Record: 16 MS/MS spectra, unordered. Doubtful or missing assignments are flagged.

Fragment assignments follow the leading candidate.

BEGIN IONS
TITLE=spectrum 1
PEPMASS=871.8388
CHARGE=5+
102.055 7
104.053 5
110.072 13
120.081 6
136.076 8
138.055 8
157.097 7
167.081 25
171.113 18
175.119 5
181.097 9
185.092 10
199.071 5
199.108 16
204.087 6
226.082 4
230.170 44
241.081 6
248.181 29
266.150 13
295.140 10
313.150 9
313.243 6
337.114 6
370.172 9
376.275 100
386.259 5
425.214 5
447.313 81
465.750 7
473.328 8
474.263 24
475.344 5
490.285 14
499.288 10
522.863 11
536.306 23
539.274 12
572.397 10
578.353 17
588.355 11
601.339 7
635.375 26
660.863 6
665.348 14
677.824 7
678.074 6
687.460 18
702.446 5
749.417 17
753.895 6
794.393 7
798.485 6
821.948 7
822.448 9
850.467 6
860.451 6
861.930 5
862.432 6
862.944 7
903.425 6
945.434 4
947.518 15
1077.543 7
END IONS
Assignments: no ion series assigned
Peptide: not identified

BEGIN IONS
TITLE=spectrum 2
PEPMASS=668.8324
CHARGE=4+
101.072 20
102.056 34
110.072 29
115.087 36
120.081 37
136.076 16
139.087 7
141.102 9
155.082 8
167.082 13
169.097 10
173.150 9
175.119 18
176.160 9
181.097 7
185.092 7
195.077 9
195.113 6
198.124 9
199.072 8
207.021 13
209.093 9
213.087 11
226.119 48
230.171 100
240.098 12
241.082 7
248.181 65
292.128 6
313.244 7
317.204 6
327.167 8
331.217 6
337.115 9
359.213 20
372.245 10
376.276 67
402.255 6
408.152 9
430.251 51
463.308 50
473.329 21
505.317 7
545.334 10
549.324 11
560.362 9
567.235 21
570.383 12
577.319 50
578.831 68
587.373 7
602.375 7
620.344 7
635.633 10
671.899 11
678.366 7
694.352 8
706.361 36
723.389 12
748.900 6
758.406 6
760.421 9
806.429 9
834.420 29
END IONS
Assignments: no ion series assigned
Peptide: unknown

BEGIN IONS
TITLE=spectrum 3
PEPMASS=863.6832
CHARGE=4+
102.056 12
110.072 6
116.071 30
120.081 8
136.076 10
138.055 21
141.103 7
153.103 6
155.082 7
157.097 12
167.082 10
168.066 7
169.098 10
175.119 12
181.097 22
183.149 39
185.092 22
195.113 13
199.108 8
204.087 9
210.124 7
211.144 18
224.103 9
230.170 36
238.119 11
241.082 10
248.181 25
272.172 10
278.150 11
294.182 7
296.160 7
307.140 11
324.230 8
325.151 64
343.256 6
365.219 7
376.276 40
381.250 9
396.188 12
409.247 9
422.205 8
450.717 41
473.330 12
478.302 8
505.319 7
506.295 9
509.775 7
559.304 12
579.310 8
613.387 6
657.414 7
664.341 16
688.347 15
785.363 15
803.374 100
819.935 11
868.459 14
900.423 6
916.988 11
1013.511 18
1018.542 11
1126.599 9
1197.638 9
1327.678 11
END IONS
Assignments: no ion series assigned
Peptide: unidentified

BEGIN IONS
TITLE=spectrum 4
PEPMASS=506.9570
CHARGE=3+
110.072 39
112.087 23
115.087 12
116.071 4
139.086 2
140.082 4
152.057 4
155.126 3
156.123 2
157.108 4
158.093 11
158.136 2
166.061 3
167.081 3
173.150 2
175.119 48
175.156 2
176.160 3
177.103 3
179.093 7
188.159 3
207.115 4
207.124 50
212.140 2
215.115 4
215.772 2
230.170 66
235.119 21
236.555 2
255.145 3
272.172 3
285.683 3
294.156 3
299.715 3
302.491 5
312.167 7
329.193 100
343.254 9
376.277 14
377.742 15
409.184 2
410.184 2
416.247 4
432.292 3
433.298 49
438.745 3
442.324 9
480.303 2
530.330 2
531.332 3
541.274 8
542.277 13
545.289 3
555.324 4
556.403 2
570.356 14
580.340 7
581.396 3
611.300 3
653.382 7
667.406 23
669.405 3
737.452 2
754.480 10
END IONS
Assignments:
  110.072 H immonium
  112.087 R-NH3 immonium
  230.170 tag ion
  285.683 y3++
  299.715 b3++
  343.254 b1
  376.277 y1
  377.742 b5-H3PO4++
  433.298 y2
  442.324 b2
  570.356 y3
  581.396 b3-NH3
  667.406 y4
  754.480 b5-H3PO4
Peptide: (tmt)-LVRSS(ph)PHGK(tmt)
Certainty: moderate, 75%
Other candidates: (tmt)-LVRS(ph)SPHGK(tmt) (very low, 25%)
Species: Homo sapiens

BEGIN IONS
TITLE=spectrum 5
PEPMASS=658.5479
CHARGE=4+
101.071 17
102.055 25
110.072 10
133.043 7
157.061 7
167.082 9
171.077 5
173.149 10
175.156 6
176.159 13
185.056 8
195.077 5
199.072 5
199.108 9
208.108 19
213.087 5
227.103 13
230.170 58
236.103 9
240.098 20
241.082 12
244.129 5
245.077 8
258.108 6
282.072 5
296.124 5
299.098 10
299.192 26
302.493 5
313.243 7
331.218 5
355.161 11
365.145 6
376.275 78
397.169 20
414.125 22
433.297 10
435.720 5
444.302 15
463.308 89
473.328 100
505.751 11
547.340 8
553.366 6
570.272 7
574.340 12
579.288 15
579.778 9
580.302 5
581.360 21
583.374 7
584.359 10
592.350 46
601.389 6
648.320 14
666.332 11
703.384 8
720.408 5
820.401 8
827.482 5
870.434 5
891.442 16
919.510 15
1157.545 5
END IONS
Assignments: no ion series assigned
Peptide: unknown

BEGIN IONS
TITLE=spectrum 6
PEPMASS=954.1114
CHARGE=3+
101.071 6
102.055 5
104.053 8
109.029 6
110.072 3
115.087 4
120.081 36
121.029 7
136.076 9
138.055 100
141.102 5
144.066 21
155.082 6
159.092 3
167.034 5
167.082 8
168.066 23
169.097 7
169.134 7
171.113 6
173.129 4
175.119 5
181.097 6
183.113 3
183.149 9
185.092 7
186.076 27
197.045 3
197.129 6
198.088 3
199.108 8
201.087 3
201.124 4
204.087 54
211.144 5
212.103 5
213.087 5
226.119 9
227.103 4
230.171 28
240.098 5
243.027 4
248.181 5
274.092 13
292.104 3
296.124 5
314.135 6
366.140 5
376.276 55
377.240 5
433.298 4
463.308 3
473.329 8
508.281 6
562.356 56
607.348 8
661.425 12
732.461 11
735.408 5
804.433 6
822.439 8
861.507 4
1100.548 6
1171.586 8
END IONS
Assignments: no ion series assigned
Peptide: no peptide assigned

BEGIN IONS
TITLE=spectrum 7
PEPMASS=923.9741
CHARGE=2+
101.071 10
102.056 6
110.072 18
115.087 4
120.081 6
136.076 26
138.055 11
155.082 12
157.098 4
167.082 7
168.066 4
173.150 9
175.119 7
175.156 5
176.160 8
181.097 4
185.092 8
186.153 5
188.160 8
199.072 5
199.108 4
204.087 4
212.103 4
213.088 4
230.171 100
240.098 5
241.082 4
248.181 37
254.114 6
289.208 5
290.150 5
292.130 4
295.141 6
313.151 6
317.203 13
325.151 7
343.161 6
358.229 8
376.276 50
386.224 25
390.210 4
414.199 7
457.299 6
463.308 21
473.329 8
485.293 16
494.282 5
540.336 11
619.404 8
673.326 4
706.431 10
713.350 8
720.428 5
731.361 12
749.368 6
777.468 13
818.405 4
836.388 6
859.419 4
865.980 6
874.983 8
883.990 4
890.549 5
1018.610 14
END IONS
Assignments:
  230.171 tag ion
  289.208 a1
  317.203 b1
  376.276 y1
  386.224 b2-H3PO4
  463.308 y2
  485.293 b3-H3PO4
  619.404 y4
  706.431 y5
  731.361 b5-H3PO4
  777.468 y6
  859.419 b7-H3PO4
  874.983 p-H3PO4++
  890.549 y7
  1018.610 y9
Peptide: (tmt)-SS(ph)VMDGAIASGVSK(tmt)
Certainty: high, 95%
Calculated monoisotopic mass: 1845.9313 Da
Mass error: +1.3 ppm
Bonds covered: 8 of 13
Species: Homo sapiens
Order not fixed by the main ion series: S2-D5, G6-A7, G11-V12

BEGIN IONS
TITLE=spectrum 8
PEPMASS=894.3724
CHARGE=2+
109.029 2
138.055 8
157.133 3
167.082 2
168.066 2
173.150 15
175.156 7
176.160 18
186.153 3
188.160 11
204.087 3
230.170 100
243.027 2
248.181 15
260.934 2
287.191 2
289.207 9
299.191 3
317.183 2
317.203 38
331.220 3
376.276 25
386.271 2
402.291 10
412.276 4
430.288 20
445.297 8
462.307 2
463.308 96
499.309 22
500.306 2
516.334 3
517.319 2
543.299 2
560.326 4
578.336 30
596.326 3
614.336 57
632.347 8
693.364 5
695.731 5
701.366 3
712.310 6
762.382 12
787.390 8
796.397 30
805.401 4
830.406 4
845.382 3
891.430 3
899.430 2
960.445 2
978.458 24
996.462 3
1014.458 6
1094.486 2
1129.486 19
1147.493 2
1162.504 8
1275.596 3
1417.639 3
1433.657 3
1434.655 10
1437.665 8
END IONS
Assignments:
  230.170 tag ion
  289.207 a1
  317.203 b1
  376.276 y1
  402.291 a2
  412.276 b2-H2O
  430.288 b2
  445.297 y2-H2O
  463.308 y2
  499.309 b3-H3PO4
  500.306 b3-H3PO4 isotope
  560.326 y3-H2O
  578.336 y3
  614.336 b4-H3PO4
  693.364 y4
  701.366 b5-H3PO4
  712.310 b4
  762.382 y5-H3PO4
  830.406 b6-H3PO4
  845.382 p-H3PO4++
  891.430 y6-H3PO4
  978.458 y7-H3PO4
Peptide: (tmt)-SLS(ph)DSES(ph)DDSK(tmt)
Certainty: high, 90%
Other candidates: (tmt)-SLSDS(ph)ES(ph)DDSK(tmt) (very low, 10%)
Calculated monoisotopic mass: 1786.7317 Da
Mass error: -0.8 ppm
Bonds covered: 7 of 10
Species: Homo sapiens
Order not fixed by the main ion series: S3-D4, S5-S7

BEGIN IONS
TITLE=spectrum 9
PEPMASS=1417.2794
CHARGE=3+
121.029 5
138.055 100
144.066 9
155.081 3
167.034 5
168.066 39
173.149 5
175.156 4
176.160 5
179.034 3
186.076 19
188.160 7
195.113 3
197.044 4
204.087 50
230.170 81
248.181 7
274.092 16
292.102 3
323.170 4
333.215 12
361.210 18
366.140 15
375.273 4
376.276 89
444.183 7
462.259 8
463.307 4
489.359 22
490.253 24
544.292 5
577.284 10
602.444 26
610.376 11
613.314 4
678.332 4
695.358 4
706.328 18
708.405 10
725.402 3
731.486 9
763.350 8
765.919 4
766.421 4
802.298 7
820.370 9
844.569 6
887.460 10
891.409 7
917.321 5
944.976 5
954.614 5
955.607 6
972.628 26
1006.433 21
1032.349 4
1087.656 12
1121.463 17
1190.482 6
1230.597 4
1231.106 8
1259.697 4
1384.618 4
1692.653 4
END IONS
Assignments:
  230.170 tag ion
  333.215 a1
  361.210 b1
  376.276 y1
  444.183 int DRGD
  462.259 a2
  489.359 y2
  490.253 b2
  577.284 b3
  602.444 y3
  678.332 a4
  706.328 b4
  708.405 y10++
  731.486 y4
  763.350 b5
  765.919 y11++
  766.421 y11++ isotope
  820.370 b6
  844.569 y5
  887.460 y13++
  891.409 b7
  944.976 y14++
  954.614 y6-H2O
  955.607 y6-NH3
  972.628 y6
  1006.433 b8
  1087.656 y7
  1121.463 b9
  1190.482 b10-H3PO4
  1230.597 y19++
  1231.106 y19++ isotope
  1259.697 y9
Peptide: (tmt)-MESEGGADDS(ph)AEEGDLLDDDDNEDRGDDQLELIK(tmt) picked at isotope +1
Certainty: very high, 99%
Calculated monoisotopic mass: 4247.8103 Da
Bonds covered: 22 of 33
Species: Homo sapiens
Order not fixed by the main ion series: S10-D15, L16-D20, N22-E23, G26-D27

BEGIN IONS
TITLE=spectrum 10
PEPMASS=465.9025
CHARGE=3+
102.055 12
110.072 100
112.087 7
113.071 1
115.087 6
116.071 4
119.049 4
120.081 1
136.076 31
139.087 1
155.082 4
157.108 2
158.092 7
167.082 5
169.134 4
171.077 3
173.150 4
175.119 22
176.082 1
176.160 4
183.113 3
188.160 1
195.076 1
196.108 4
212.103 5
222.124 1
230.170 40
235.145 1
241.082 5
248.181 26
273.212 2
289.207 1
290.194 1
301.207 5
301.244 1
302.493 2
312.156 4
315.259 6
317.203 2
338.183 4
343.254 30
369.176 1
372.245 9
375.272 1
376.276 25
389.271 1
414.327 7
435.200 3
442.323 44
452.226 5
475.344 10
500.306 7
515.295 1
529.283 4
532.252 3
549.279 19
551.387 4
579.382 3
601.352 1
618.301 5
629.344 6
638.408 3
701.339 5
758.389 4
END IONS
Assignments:
  110.072 H immonium
  112.087 R-NH3 immonium
  136.076 Y immonium
  157.108 y1-H2O
  158.092 y1-NH3
  175.119 y1
  212.103 int PN
  230.170 tag ion
  290.194 b3++
  315.259 a1
  338.183 y2
  343.254 b1
  414.327 a2
  435.200 y3-NH3
  442.323 b2
  452.226 y3
  532.252 y4-NH3
  549.279 y4
  551.387 a3
  579.382 b3
  618.301 y5-H3PO4
Peptide: (tmt)-LVHTS(ph)PNYR
Certainty: high, 95%
Calculated monoisotopic mass: 1394.6911 Da
Mass error: -3.9 ppm
Bonds covered: 7 of 8
Species: Homo sapiens
Order not fixed by the main ion series: T4-S5

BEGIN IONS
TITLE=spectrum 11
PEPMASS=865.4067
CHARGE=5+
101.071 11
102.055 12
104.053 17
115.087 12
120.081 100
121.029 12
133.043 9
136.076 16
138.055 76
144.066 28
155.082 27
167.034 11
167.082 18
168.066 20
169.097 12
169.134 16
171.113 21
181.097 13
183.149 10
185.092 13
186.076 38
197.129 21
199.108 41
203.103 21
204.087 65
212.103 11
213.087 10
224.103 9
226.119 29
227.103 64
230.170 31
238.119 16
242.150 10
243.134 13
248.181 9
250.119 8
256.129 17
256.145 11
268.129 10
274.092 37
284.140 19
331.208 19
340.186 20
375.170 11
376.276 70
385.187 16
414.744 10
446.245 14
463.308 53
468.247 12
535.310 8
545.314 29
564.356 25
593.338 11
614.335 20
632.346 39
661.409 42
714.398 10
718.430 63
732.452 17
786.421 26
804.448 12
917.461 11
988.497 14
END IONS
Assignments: no ion series assigned
Peptide: unknown

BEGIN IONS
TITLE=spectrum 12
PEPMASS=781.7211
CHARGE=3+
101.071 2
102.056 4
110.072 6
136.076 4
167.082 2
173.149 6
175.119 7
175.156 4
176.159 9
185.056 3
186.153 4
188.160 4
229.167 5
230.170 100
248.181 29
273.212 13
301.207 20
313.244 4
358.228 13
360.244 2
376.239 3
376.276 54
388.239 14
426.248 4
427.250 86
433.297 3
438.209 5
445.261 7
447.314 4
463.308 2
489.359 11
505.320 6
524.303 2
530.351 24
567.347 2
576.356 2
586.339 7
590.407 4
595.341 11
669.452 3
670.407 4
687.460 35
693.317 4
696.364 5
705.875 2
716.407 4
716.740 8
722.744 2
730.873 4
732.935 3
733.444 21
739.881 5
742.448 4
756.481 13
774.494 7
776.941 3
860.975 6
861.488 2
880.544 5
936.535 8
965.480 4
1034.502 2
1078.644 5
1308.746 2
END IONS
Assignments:
  230.170 tag ion
  273.212 a1
  301.207 b1
  358.228 b2
  376.276 y1
  427.250 b3-H3PO4
  489.359 y2
  524.303 b4-H3PO4
  590.407 y3
  595.341 b5-H3PO4
  669.452 y4-H2O
  687.460 y4
  693.317 b5
  696.364 b12-H3PO4++
  756.481 y5-H3PO4
  776.941 y12-H3PO4++
  860.975 y14-H3PO4++
  861.488 y14-H3PO4++ isotope
Peptide: (tmt)-AGS(ph)PAPSNRLNDS(ph)PTLK(tmt)
Certainty: high, 95%
Calculated monoisotopic mass: 2342.1438 Da
Mass error: -1.0 ppm
Bonds covered: 7 of 16
Species: Homo sapiens
Order not fixed by the main ion series: S3-A5, P6-S13

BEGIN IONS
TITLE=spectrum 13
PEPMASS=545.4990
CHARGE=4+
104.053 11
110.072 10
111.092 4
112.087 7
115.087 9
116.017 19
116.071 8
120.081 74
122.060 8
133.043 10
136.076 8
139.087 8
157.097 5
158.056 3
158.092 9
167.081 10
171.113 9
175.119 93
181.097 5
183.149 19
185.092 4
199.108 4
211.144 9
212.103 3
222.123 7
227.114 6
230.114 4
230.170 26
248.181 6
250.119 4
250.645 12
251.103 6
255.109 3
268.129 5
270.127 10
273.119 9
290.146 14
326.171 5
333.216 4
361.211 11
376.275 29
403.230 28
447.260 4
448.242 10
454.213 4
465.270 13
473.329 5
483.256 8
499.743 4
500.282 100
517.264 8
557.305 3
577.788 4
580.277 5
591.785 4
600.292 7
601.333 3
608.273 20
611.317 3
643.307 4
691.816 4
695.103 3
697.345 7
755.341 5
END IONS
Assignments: no ion series assigned
Peptide: no confident match

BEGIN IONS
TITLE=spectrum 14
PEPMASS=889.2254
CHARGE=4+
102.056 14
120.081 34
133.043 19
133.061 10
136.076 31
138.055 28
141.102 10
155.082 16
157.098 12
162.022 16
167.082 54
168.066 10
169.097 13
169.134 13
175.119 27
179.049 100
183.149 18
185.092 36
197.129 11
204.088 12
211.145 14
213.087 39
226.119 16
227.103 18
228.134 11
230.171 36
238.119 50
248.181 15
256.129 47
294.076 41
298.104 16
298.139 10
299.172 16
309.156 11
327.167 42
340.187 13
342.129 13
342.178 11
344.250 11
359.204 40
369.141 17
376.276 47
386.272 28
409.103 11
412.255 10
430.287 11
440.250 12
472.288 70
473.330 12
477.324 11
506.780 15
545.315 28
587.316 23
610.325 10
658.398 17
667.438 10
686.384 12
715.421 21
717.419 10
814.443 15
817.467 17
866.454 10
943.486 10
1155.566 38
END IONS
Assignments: no ion series assigned
Peptide: none found

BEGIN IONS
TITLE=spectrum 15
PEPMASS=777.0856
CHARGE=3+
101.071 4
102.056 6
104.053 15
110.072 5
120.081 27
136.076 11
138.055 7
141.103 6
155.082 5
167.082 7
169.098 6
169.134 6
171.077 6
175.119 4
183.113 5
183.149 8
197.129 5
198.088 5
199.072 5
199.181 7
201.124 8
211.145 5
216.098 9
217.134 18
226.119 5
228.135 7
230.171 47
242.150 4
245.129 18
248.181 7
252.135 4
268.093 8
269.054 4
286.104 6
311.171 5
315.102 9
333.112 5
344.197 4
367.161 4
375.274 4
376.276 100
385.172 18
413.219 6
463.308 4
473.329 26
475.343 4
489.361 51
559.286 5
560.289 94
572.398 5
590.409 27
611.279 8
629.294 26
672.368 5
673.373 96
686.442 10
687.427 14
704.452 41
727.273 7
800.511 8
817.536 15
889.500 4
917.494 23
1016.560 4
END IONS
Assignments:
  101.071 Q immonium
  120.081 F immonium
  183.149 int IP-CO
  198.088 int NT-H2O
  211.145 int IP
  216.098 int NT
  217.134 int PF-CO
  228.135 int IN
  230.171 tag ion
  245.129 int PF
  269.054 int S(ph)T
  344.197 int PFV
  376.276 y1
  489.361 y2
  560.289 b3
  572.398 y3-H2O
  590.409 y3
  673.373 b4
  686.442 y4-H2O
  687.427 y4-NH3
  704.452 y4
  727.273 int PFVS(ph)TD
  800.511 y5-NH3
  817.536 y5
  889.500 a6
  917.494 b6
  1016.560 b7
Peptide: (tmt)-SQDIPFVS(ph)TDIINTLK(tmt)
Certainty: moderate, 75%
Other candidates: (tmt)-SQDIPFVST(ph)DIINTLK(tmt) (very low, 25%)
Species: Homo sapiens

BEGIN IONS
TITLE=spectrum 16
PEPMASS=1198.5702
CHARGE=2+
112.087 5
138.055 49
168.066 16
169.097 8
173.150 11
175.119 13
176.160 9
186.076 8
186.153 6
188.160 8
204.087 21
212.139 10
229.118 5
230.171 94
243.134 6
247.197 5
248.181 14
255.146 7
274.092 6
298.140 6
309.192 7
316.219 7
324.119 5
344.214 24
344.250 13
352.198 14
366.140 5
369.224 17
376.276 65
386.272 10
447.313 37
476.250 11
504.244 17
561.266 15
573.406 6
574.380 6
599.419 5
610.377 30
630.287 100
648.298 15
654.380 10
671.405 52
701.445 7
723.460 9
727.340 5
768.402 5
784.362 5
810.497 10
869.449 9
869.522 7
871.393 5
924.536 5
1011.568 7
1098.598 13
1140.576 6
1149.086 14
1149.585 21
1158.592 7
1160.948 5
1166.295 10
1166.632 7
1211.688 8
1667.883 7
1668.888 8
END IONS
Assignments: no ion series assigned
Peptide: no reliable match

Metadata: Organism: Homo sapiens. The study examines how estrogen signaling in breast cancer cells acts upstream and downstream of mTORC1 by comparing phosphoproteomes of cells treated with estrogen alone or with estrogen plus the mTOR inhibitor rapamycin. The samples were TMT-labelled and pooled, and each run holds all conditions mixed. The instrument was Q Exactive.